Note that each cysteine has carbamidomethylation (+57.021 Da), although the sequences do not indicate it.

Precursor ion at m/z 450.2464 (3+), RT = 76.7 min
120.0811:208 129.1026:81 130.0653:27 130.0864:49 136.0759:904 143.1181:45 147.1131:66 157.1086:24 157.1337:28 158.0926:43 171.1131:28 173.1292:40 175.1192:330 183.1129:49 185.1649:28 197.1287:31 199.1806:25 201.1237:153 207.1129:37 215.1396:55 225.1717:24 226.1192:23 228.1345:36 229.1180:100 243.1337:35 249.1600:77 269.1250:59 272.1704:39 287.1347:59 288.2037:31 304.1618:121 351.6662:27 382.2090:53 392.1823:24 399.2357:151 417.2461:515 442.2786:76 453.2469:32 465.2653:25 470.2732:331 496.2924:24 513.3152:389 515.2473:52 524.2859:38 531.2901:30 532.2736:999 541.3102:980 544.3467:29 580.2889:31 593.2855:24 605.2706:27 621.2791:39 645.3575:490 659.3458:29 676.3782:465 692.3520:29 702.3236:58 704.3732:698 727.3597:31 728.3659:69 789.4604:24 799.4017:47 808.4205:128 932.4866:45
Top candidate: RLEAAYLDLQ(deam)R, 99%
Molecular formula: C59H97N17O19
Calculated monoisotopic mass: 1347.7147 Da
Cleavages seen: 8 of 10
Protein: Tubulin-specific chaperone A (TBCA, O75347)
Residues: 70-80
Matched peaks:
immonium Y 136.0759
y1-H2O 157.1086
y1-NH3 158.0926
y1 175.1192
int LD-CO 201.1237
int LE-CO 215.1396
int LD 229.1180
int LE 243.1337
y2-NH3 287.1347
y2 304.1618
b3-NH3 382.2090
int YLD 392.1823
b3 399.2357
y3 417.2461
a4 442.2786
b4-NH3 453.2469
b4 470.2732
a5 513.3152
y4-NH3 515.2473
b5-NH3 524.2859
y4 532.2736
b5 541.3102
y5 645.3575
a6 676.3782
b6 704.3732
y6 808.4205
b8 932.4866

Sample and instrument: In terms of species, the sample is from Homo sapiens. The sample: run type: fraction series; strain: HEK293; material: cells; dose: 250 µg peptide; fraction: 04. Peptides were produced with trypsin as the protease. Which fragmentation method? HCD.